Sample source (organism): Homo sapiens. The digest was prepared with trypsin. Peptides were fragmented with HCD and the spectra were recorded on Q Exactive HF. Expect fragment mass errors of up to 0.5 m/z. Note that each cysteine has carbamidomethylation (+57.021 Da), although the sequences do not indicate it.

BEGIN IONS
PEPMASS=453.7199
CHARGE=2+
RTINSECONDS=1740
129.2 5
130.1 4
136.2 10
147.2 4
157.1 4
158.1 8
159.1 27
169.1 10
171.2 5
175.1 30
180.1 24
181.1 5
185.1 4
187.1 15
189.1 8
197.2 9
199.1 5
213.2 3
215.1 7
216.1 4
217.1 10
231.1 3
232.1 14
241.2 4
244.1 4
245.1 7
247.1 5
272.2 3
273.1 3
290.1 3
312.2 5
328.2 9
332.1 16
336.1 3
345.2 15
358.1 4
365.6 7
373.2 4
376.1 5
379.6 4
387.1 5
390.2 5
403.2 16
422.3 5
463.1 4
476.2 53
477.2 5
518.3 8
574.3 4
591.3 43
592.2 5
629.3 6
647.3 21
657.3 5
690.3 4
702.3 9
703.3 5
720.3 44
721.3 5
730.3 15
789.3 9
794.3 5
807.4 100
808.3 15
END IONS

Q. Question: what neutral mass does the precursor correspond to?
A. Computed: 905.425 Da. Method: (m/z − 1.00728) × 2.

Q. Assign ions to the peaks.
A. y1 (175.1), y2 (232.1), y3 (345.2), y4 (476.2), y5 (591.3), y6 (720.3), y7 (807.4), b2 (187.1), y1-H2O (157.1), y1-NH3 (158.1), y2-NH3 (215.1), y3-NH3 (328.2), y5-NH3 (574.3), y6-H2O (702.3), y7-H2O (789.3), b2-H2O (169.1), b6-H2O (657.3), a2 (159.1), a6 (647.3), y4 isotope (477.2), y5 isotope (592.2), y6 isotope (721.3), y7 isotope (808.3)

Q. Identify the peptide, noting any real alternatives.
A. VSEDMLGR
Probability correct: 0.99
Also possible: n/a